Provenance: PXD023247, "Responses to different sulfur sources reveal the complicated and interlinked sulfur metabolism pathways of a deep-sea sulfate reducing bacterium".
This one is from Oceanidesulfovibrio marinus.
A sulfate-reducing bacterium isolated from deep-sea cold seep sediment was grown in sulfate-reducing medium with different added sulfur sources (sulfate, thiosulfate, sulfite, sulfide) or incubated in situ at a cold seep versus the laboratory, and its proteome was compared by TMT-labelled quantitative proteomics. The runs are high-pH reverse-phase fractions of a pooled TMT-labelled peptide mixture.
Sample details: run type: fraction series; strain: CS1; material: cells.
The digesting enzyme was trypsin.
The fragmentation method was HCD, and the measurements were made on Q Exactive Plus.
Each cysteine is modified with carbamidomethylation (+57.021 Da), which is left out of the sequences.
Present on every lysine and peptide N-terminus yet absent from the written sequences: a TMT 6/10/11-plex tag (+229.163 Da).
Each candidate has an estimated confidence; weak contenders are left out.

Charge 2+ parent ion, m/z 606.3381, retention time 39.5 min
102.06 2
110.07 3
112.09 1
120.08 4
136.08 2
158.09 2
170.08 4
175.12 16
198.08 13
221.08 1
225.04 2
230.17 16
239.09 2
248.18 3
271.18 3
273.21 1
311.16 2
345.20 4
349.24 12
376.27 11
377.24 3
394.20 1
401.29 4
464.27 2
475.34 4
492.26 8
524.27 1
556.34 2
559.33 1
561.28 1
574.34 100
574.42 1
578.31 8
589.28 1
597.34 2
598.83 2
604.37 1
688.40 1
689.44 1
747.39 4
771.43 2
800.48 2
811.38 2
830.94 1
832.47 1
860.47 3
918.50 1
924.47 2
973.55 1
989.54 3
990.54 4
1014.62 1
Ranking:
1) FM[Oxidation]ASELLR (99%)
PTMs: oxidation on M2
Molecular formula: C51[13C]4H91N12[15N]O15S
Precursor mass error: +2.8 ppm
Cleavages seen: 5 of 7
Protein match: GTPase Era (era, A0A6P1ZP37)
Protein positions: 203-210
Observed mass: 1210.662 Da
Peaks accounted for:
ion	m/z
y1	175.12
y3	401.29
y6	688.40
b1	377.24
b2	524.27
b5	811.38
b6	924.47
y1-NH3	158.09
y2-NH3	271.18
y7-CH4SO	771.43
b5-CH4SO	747.39
b6-CH4SO	860.47
b7-CH4SO	973.55
a1	349.24
p-CH4SO^2+	574.34
imm E	102.06
imm R-NH3	112.09
imm F	120.08
intact tag	230.17